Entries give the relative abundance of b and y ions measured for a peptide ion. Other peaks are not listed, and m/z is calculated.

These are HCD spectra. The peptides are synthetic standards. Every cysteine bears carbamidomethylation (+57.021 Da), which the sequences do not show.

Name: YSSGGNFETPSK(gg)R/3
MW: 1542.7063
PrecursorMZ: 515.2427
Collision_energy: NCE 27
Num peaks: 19
175.119 4 y1
251.103 16 b2
301.174 32 y4++
351.698 8 y5++
417.257 2 y2
452.178 1 b5
489.754 1 y7++
504.289 9 y3
546.775 1 y8++
566.221 8 b6
601.342 100 y4
603.797 4 y10++
647.313 18 y11++
690.829 13 y12++
702.389 47 y5
713.289 8 b7
831.432 19 y6
842.332 6 b8
978.500 6 y7

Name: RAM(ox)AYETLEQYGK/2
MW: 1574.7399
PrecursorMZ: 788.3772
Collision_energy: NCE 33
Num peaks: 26
147.113 29 y1
204.134 100 y2
367.198 92 y3
369.666 2 b6++
375.181 4 b3
420.189 13 b7++
446.218 2 b4
476.731 5 b8++
495.256 21 y4
541.253 11 b9++
605.282 2 b10++
609.281 12 b5
624.299 17 y5
686.814 2 b11++
710.327 2 y12++
737.383 5 y6
738.324 21 b6
838.430 7 y7
839.372 46 b7
952.456 39 b8
967.473 2 y8
1081.498 72 b9
1201.573 2 y10
1209.557 48 b10
1372.620 16 b11
1429.642 8 b12

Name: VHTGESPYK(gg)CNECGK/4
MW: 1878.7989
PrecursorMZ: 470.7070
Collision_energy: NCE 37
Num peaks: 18
147.113 14 y1
204.134 36 y2
237.135 100 b2
262.627 6 b5++
338.182 23 b3
364.165 59 y3
395.204 16 b4
493.208 26 y4
505.213 11 y7++
524.246 51 b5
586.745 8 y8++
607.250 30 y5
611.278 25 b6
635.271 24 y9++
767.281 49 y6
871.394 2 b8
1009.419 17 y7
1172.482 8 y8

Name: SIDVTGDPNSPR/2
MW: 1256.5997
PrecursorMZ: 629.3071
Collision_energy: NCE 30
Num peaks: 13
201.123 29 b2
272.172 6 y2
316.150 78 b3
359.204 2 y3
415.219 8 b4
422.201 4 y8++
516.266 7 b5
570.299 100 y5
685.326 9 y6
742.348 46 y7
843.396 90 y8
942.464 21 y9
1057.491 60 y10

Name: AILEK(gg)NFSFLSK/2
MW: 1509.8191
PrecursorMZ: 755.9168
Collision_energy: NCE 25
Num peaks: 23
147.113 11 y1
185.128 15 b2
234.145 23 y2
298.213 11 b3
347.229 9 y3
427.255 4 b4
494.297 7 y4
542.793 8 y8++
581.329 11 y5
607.314 16 y9++
663.856 100 y10++
669.393 23 b5
720.398 7 y11++
728.398 25 y6
783.436 4 b6
930.504 5 b7
1017.536 3 b8
1084.579 23 y8
1164.605 5 b9
1213.621 20 y9
1277.689 11 b10
1326.705 18 y10
1364.721 5 b11

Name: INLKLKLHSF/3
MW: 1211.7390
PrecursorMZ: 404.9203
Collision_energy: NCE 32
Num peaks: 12
166.086 100 y1
228.134 34 b2
253.118 46 y2
390.177 51 y3
436.771 34 y7++
469.313 12 b4
493.313 30 y8++
503.261 22 y4
550.335 53 y9++
631.356 38 y5
744.440 73 y6
872.535 54 y7

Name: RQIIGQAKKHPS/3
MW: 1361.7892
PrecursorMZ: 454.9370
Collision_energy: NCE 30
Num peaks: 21
203.103 100 y2
256.171 3 b4++
284.682 3 b5++
285.167 6 b2
298.679 3 y5++
334.198 4 y6++
340.162 6 y3
398.251 31 b3
426.738 3 y8++
468.257 5 y4
511.335 12 b4
512.325 19 b9++
568.357 16 b5
580.854 30 b10++
596.352 6 y5
667.389 8 y6
696.415 10 b6
767.452 8 b7
852.469 5 y8
895.547 5 b8
1023.642 5 b9